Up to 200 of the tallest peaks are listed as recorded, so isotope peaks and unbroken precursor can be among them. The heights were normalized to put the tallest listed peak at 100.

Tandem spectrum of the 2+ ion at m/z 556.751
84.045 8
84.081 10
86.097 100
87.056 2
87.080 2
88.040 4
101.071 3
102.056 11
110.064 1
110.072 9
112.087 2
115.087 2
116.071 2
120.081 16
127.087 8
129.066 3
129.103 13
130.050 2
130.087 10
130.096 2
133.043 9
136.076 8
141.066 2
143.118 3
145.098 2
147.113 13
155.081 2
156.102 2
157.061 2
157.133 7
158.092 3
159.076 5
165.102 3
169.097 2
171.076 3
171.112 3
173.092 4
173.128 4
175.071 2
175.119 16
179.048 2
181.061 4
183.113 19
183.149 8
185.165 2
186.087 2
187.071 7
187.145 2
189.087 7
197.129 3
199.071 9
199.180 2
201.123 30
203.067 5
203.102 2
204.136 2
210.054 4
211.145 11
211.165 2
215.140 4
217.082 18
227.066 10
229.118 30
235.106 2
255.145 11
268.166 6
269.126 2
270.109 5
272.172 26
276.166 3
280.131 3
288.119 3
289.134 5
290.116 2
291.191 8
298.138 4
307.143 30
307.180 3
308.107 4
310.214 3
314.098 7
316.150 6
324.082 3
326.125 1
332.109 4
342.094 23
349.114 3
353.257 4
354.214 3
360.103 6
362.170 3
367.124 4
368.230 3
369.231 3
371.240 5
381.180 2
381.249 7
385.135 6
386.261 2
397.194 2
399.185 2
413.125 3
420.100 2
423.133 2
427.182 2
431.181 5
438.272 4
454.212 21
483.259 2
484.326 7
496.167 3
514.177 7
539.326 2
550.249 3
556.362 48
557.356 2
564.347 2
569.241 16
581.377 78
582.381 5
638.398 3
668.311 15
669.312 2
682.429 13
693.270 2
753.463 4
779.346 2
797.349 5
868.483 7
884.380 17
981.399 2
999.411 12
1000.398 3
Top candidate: LDSEVDFC[Carbamidomethyl]K
Confidence in the match: 99%
PTMs: carbamidomethylation on C8; Theoretical neutral mass: 1111.4856 Da; Intensity explained: 41%; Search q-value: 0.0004; From protein: Nematode cuticle collagen N-terminal domain-containing protein (col-81, Q20135); Protein positions: 51-59; Order not shown by the fragments: none
Fragment assignments: 147.113: y1+, 307.143: y2+, 454.212: y3+, 569.241: y4+, 668.311: y5+, 797.349: y6+, 884.380: y7+, 999.411: y8+, 229.118: b2+, 316.150: b3+, 129.103: y1-H2O+, 130.087: y1-NH3+, 289.134: y2-H2O+, 290.116: y2-NH3+, 779.346: y6-H2O+, 981.399: y8-H2O+, 298.138: b3-H2O+, 427.182: b4-H2O+, 201.123: a2+, 314.098: internal DSE-H2O, 332.109: internal DSE, 362.170: internal VDF, 423.133: internal DFC[Carbamidomethyl], 431.181: internal DSEV, 84.045: immonium E-H2O, 84.081: immonium K-NH3, 86.097: immonium L/I, 88.040: immonium D, 102.056: immonium E, 120.081: immonium F, 133.043: immonium C(cam), 669.312: y5+ 13C
Another precursor seems to contribute: EDDATPLVPR (2+), giving 175.119: y1+, 272.172: y2+, 360.103: b3+, 371.240: y3+, 484.326: y4+, 581.377: y5+, 682.429: y6+, 753.463: y7+, 868.483: y8+

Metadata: The study covers Caenorhabditis elegans and Homo sapiens. The enzyme used for digestion was trypsin. MS/MS on Q Exactive HF, fragmentation by HCD.